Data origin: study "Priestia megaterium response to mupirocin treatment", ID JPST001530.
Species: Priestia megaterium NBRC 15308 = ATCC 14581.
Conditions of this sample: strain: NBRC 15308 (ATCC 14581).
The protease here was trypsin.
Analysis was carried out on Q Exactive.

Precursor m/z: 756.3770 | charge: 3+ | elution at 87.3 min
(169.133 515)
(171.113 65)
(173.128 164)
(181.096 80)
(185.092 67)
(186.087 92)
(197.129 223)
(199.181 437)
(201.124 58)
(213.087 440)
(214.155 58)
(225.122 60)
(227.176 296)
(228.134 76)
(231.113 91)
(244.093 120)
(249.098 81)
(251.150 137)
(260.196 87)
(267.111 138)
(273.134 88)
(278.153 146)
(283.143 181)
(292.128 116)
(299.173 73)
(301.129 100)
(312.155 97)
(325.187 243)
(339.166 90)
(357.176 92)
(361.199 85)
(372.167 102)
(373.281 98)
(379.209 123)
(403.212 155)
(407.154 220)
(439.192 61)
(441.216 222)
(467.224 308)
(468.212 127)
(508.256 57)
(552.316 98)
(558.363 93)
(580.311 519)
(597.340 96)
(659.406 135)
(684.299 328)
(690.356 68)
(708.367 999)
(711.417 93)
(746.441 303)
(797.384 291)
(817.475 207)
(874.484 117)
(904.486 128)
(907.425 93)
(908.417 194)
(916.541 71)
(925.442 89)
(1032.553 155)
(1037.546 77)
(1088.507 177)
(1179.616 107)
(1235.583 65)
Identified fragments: y2 +MK = 278.153; y3 +Y = 441.216; y5 +NE = 684.299; y6 +I = 797.384; y7 +Q = 925.442; y8 +Y = 1088.507; y9 +F = 1235.583; b2 +SL = 201.124; b4 +EH = 467.224; b5 +L = 580.311; b6 +Q = 708.367; b7++ +P = 403.212; b8 +V = 904.486; b9 +Q = 1032.553; b10 +F = 1179.616; y7-H2O = 907.425; y7-NH3 = 908.417; b3-H2O = 312.155; b6-H2O = 690.356; a2 = 173.128; a5 = 552.316; PV-CO internal = 169.133; PV internal = 197.129; VQ internal = 228.134; NE internal = 244.093; EH-H2O internal = 249.098; HL internal = 251.150; EH internal = 267.111; YQ internal = 292.128; QPV internal = 325.187; INE-H2O internal = 339.166; INE internal = 357.176; HLQ internal = 379.209; NEY internal = 407.154
Peptide matches:
  SLEHLQPVQFYQINEYMK (near certain)
PTMs: none | Intensity explained: 63% | Bond coverage: 13 of 17 | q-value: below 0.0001 | Protein: DNA mismatch repair protein MutS (mutS, A0A0B6AVR5) | Order not shown by the fragments: S1-L2, E3-H4, N14-E15, M17-K18